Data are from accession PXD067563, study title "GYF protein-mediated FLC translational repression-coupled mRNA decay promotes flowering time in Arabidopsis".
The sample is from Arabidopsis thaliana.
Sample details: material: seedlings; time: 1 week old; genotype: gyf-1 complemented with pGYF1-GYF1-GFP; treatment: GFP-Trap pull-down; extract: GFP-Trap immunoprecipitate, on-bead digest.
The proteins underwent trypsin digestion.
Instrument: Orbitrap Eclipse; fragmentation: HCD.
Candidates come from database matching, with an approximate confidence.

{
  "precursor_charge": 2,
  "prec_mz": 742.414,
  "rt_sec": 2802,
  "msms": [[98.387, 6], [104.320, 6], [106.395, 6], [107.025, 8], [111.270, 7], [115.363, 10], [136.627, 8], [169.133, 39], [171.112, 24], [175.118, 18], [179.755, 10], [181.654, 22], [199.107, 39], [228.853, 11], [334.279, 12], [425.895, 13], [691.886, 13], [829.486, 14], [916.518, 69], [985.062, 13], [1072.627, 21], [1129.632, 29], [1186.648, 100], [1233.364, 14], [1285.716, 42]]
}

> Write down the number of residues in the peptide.
Length: 15 residues.

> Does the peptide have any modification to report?
None to report.

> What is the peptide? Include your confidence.
TPVGGGVSSLNVQLR 99%

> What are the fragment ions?
171.112  a2
175.118  y1
199.107  b2
691.886  y14++
829.486  y7
916.518  y8
1129.632  y11
1186.648  y12
1285.716  y13

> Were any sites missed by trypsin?
No, none.